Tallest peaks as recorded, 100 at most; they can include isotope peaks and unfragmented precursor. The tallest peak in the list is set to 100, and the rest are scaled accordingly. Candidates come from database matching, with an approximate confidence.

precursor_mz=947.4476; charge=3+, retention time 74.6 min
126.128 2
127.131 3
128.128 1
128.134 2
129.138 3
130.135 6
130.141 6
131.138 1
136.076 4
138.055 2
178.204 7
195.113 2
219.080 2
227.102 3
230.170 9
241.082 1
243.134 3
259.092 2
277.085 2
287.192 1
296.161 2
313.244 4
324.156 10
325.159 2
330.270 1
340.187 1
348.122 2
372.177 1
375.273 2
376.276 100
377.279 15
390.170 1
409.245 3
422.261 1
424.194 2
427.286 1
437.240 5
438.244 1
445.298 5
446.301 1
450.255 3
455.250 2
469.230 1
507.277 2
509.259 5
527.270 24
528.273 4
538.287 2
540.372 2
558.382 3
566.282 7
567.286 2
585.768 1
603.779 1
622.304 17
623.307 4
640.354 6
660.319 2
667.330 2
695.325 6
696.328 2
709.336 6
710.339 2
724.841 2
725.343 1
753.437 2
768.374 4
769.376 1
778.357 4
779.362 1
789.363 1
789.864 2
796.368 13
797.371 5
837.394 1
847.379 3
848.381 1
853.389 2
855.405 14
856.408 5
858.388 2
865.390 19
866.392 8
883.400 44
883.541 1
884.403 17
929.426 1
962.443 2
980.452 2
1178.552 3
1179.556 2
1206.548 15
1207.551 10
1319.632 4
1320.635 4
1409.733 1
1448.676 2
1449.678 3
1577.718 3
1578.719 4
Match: [TMT6plex]-GYGDSSSPPEIEEYAM[Oxidation]ELLC[Trioxidation]K[TMT6plex] (confidence 90%)
Modifications: a TMT 6/10/11-plex tag on the N-terminus, oxidation on M16, trioxidation on C20 and a TMT 6/10/11-plex tag on K21; Calculated mass: 2839.3185 Da; Mass error: +0.9 ppm; Bonds covered: 16 of 20; Protein's organism: Mus musculus; Residues whose order the peaks leave open: P9-E10, Y14-E17
Assignments:
m/z 126.128: reporter ion
m/z 127.131: reporter ion
m/z 128.128: reporter ion
m/z 128.134: reporter ion
m/z 129.138: reporter ion
m/z 130.135: reporter ion
m/z 130.141: reporter ion
m/z 131.138: reporter ion
m/z 136.076: imm Y
m/z 195.113: PP internal
m/z 219.080: AM[Oxidation] internal
m/z 227.102: PE internal
m/z 230.170: intact tag
m/z 241.082: EE-H2O internal
m/z 243.134: EI internal
m/z 259.092: EE internal
m/z 277.085: M[Oxidation]E internal
m/z 287.192: b1
m/z 324.156: PPE internal
m/z 325.159: PPE internal isotope
m/z 340.187: PEI internal
m/z 348.122: AM[Oxidation]E internal
m/z 372.177: EIE internal
m/z 376.276: y1
m/z 377.279: y1 isotope
m/z 390.170: M[Oxidation]EL internal
m/z 422.261: a2
m/z 437.240: PPEI internal
m/z 438.244: PPEI internal isotope
m/z 450.255: b2
m/z 469.230: PEIE internal
m/z 507.277: b3
m/z 509.259: y2-H2O
m/z 527.270: y2
m/z 528.273: y2 isotope
m/z 566.282: PPEIE internal
m/z 567.286: PPEIE internal isotope
m/z 622.304: b4
m/z 623.307: b4 isotope
m/z 640.354: y3
m/z 695.325: PPEIEE internal
m/z 696.328: PPEIEE internal isotope
m/z 709.336: b5
m/z 710.339: b5 isotope
m/z 753.437: y4
m/z 768.374: a6
m/z 769.376: a6 isotope
m/z 778.357: b6-H2O
m/z 779.362: b6-H2O isotope
m/z 796.368: b6
m/z 797.371: b6 isotope
m/z 855.405: a7
m/z 856.408: a7 isotope
m/z 865.390: b7-H2O
m/z 866.392: b7-H2O isotope
m/z 883.400: b7
m/z 884.403: b7 isotope
m/z 962.443: b8-H2O
m/z 980.452: b8
m/z 1178.552: a10
m/z 1179.556: a10 isotope
m/z 1206.548: b10
m/z 1207.551: b10 isotope
m/z 1319.632: b11
m/z 1320.635: b11 isotope
m/z 1448.676: b12
m/z 1449.678: b12 isotope
m/z 1577.718: b13
m/z 1578.719: b13 isotope

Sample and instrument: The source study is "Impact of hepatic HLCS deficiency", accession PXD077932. Biological source: Mus musculus. Sample conditions: run type: fraction series; material: liver; genotype: Hlcs floxed; time: 24 h fasted; tmt mix: eGFP-injected control and iCre-injected Hlcs liver knockout; fraction: 17. The proteins had been digested by trypsin. Acquisition: HCD on Orbitrap Fusion Lumos.